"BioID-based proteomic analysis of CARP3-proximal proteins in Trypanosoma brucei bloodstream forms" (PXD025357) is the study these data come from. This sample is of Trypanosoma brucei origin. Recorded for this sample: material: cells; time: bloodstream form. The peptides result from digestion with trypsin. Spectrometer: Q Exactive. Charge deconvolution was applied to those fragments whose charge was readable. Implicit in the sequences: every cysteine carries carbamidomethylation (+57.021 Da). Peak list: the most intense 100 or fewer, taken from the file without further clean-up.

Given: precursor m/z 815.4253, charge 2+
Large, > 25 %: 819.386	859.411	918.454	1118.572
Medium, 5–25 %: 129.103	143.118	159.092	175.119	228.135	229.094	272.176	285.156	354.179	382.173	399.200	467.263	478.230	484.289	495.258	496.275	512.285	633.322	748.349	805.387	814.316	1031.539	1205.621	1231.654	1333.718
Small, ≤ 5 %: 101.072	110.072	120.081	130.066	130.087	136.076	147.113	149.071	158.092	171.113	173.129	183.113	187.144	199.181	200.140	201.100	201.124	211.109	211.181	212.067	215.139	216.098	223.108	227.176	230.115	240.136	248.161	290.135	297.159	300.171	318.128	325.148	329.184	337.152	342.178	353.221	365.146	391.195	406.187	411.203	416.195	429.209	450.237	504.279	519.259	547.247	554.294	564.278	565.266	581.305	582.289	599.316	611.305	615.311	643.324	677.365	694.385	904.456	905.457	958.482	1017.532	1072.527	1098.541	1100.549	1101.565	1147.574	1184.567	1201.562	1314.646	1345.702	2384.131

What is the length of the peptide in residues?
The peptide has 15 residues.

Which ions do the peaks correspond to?
175.119	y1
391.195	y3
504.279	y4
633.322	y5
748.349	y6
819.386	y7
918.454	y8
1031.539	y9
1118.572	y10
1231.654	y11
1345.702	y12
171.113	b2
285.156	b3
399.200	b4
512.285	b5
599.316	b6
158.092	y1-NH3
615.311	y5-H2O
382.173	b4-NH3
495.258	b5-NH3
581.305	b6-H2O
582.289	b6-NH3
694.385	b7-H2O
143.118	a2
484.289	a5
173.129	internal IS-CO
183.113	internal IS-H2O
200.140	internal LN-CO
201.100	internal NN-CO
201.124	internal IS
228.135	internal LN
229.094	internal NN
342.178	internal LNN
429.209	internal NNIS

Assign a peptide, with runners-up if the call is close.
GLNNISIVADEISER
Probability: 99%
Other contenders: none

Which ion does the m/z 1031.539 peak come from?
Identity of m/z 1031.539: y9 - the last 9 residues (IVADEISER), charge 1+.

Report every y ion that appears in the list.
y1, y3, y4, y5, y6, y7, y8, y9, y10, y11 and y12.

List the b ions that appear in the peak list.
b2, b3, b4, b5 and b6.